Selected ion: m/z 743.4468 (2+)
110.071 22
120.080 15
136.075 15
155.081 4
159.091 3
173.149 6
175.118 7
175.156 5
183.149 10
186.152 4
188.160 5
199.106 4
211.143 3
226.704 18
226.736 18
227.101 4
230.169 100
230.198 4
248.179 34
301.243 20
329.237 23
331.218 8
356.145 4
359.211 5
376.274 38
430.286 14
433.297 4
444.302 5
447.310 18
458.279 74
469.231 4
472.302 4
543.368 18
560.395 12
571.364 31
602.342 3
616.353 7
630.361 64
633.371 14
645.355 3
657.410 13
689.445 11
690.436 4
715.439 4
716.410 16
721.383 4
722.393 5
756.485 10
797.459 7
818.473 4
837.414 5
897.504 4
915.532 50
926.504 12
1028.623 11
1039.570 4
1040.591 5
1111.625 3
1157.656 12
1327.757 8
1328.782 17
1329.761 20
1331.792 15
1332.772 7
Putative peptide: (+229.16)-VELPEELAK(+229.16)
Confidence in the match: 0.99
Other contenders: n/a
PTMs: a TMT 6/10/11-plex tag on the N-terminus and a TMT 6/10/11-plex tag on K9
Monoisotopic mass: 1484.8856 Da
Explained intensity: 51%
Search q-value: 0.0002
Precursor neutral mass: 1484.879 Da
Explained peaks: 230.17 = intact tag | 458.28 = b2 | 915.53 = y6 | 376.27 = y1 | 571.36 = b3 | 329.24 = b1 | 301.24 = a1 | 543.37 = a3 | 447.31 = y2 | 430.29 = a2 | 560.40 = y3 | 1157.66 = y8 | 926.50 = b6 | 689.45 = y4 | 1028.62 = y7 | 797.46 = b5 | 356.15 = internal-PEE | 818.47 = y5 | 469.23 = internal-ELPE

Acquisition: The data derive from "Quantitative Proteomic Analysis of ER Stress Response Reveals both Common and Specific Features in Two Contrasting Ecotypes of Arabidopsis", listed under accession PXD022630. The analysed material came from Arabidopsis thaliana. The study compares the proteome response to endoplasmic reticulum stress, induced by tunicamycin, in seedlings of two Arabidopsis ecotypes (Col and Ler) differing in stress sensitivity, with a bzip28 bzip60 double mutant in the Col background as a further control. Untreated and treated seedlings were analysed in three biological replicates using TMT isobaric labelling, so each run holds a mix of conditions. Sample details: material: whole seedlings. Peptides were generated by digestion with trypsin. Data were collected with HCD fragmentation on Q Exactive.